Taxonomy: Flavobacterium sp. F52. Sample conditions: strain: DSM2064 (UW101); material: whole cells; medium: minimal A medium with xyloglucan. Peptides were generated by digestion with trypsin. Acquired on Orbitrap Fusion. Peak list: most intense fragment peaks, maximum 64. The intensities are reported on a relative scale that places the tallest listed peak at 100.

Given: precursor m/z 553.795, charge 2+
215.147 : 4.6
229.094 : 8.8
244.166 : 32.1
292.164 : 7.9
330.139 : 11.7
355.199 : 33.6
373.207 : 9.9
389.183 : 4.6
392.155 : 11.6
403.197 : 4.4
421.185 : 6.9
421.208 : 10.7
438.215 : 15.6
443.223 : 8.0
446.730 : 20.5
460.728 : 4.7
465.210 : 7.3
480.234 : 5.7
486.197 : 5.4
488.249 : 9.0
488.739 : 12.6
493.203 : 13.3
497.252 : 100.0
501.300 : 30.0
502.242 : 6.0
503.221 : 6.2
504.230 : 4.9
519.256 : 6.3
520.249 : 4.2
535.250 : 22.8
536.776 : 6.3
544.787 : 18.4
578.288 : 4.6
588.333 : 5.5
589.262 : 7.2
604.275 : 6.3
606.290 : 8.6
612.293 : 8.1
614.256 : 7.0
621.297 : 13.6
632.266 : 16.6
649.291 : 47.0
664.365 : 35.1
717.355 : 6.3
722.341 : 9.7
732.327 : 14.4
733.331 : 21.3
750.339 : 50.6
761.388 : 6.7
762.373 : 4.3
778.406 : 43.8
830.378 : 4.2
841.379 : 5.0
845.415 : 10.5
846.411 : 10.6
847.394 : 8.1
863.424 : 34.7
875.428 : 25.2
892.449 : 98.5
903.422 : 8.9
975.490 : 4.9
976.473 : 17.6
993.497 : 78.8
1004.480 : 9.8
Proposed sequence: ITNNYKEPK
Conf.: 0.99
Molecular formula: C49H79N13O16
Theoretical neutral mass: 1105.5768 Da
Intensity explained: 71%
Bond coverage: 7 of 8
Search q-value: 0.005
Peak annotations:
215.147 : 4.6 ?
229.094 : 8.8 internal-NN
244.166 : 32.1 y2
292.164 : 7.9 internal-YK
330.139 : 11.7 internal-TNN
355.199 : 33.6 y3-H2O
373.207 : 9.9 y3
389.183 : 4.6 ?
392.155 : 11.6 internal-NNY
403.197 : 4.4 internal-YKE-H2O
421.185 : 6.9 ?
421.208 : 10.7 internal-YKE
438.215 : 15.6 y7-NH3 2+
443.223 : 8.0 b4
446.730 : 20.5 y7 2+
460.728 : 4.7 ?
465.210 : 7.3 ?
480.234 : 5.7 ?
486.197 : 5.4 ?
488.249 : 9.0 y8-H2O 2+
488.739 : 12.6 y8-NH3 2+
493.203 : 13.3 internal-TNNY
497.252 : 100.0 y8 2+
501.300 : 30.0 y4
502.242 : 6.0 ?
503.221 : 6.2 ?
504.230 : 4.9 ?
519.256 : 6.3 ?
520.249 : 4.2 internal-NNYK
535.250 : 22.8 internal-NYKE
536.776 : 6.3 ?
544.787 : 18.4 precursor-H2O 2+
578.288 : 4.6 a5
588.333 : 5.5 ?
589.262 : 7.2 b5-NH3
604.275 : 6.3 ?
606.290 : 8.6 b5
612.293 : 8.1 ?
614.256 : 7.0 ?
621.297 : 13.6 ?
632.266 : 16.6 ?
649.291 : 47.0 ?
664.365 : 35.1 y5
717.355 : 6.3 b6-NH3
722.341 : 9.7 ?
732.327 : 14.4 ?
733.331 : 21.3 ?
750.339 : 50.6 ?
761.388 : 6.7 y6-NH3
762.373 : 4.3 ?
778.406 : 43.8 y6
830.378 : 4.2 ?
841.379 : 5.0 ?
845.415 : 10.5 b7-H2O
846.411 : 10.6 ?
847.394 : 8.1 ?
863.424 : 34.7 b7
875.428 : 25.2 y7-NH3
892.449 : 98.5 y7
903.422 : 8.9 ?
975.490 : 4.9 y8-H2O
976.473 : 17.6 y8-NH3
993.497 : 78.8 y8
1004.480 : 9.8 ?